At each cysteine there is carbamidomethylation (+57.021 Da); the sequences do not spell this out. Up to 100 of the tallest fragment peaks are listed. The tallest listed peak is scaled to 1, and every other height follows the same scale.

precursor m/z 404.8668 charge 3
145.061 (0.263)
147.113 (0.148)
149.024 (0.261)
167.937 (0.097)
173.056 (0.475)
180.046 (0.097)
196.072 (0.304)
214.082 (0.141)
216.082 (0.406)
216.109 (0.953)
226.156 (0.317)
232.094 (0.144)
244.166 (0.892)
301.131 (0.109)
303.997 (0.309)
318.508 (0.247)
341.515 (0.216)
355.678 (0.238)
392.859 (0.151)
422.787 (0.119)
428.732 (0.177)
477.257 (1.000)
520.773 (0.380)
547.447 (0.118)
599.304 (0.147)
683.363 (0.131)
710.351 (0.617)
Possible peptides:
1. DGSPTRPEEPK, probability 99%
Mods: none; Chemical formula: C50H81N15O20; Calculated monoisotopic mass: 1211.5782 Da; Precursor error: +0.3 ppm; Explained intensity: 57%; Cleavages seen: 6 of 10; Organism: Danio rerio; Measured neutral mass: 1211.579 Da
Fragment ions:
* 477.257 = y8++
* 244.166 = y2
* 710.351 = internal PTRPEE
* 173.056 = b2
* 520.773 = y9++
* 226.156 = y2-H2O
* 145.061 = a2
* 318.508 = y8+++
* 428.732 = y7++
* 147.113 = y1
* 599.304 = y5
* 232.094 = a3

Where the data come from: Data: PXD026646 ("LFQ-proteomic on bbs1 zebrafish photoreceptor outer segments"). Species of origin: Danio rerio. Recorded for this sample: material: photoreceptor outer segments (retina); genotype: bbs1 knockout; time: adult, 5 months; extract: sucrose gradient enriched outer segments. Protease used: trypsin. Fragmentation by HCD; spectra measured on Q Exactive HF.